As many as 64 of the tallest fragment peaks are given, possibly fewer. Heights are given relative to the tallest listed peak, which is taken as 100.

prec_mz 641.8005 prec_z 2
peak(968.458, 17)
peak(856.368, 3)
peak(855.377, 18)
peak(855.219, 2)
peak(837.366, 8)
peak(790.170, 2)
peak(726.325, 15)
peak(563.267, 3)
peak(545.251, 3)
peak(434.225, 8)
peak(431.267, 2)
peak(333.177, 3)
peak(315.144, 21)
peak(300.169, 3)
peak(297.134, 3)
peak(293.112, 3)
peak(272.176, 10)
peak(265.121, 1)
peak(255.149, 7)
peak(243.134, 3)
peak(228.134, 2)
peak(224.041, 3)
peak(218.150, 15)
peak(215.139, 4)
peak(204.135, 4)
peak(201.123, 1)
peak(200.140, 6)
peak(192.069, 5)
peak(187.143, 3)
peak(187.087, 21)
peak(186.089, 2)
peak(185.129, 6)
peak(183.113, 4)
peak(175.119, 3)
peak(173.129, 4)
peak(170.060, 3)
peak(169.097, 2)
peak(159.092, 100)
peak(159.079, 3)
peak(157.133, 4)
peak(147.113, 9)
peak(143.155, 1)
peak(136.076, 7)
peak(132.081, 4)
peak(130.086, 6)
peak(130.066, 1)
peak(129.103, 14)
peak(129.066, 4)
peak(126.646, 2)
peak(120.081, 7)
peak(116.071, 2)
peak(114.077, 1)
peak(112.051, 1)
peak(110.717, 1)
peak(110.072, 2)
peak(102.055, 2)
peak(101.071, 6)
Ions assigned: {"y(1)+": 147.113, "y(2)+": 218.150, "y(3)+": 333.177, "y(4)+": 434.225, "y(5)+": 563.267, "y(6)+": 726.325, "y(7)+": 855.377, "y(8)+": 968.458, "b(2)+": 129.066, "b(3)+": 315.144, "y(1)-H2O+": 129.103, "y(1)-NH3+": 130.086, "y(2)-H2O+": 200.140, "y(2)-NH3+": 201.123, "y(5)-H2O+": 545.251, "y(7)-H2O+": 837.366, "b(3)-H2O+": 297.134, "a(2)+": 101.071, "int(LE-CO)": 215.139, "int(LE)": 243.134, "int(EY-CO)": 265.121, "int(WL-CO)": 272.176, "int(EY)": 293.112, "int(WL)": 300.169, "Imm-E": 102.055, "Imm-Y": 136.076, "Imm-W": 159.092}
Best candidate: GAWLEYETDAK (very high)
Modifications: none
Calculated mass: 1281.5877 Da
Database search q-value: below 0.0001

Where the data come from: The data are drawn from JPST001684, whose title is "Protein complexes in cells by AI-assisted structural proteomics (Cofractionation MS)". The sample comes from Bacillus subtilis subsp. subtilis str. 168. Conditions of this sample: strain: 168. Protein cleavage by trypsin. The data come from Q Exactive.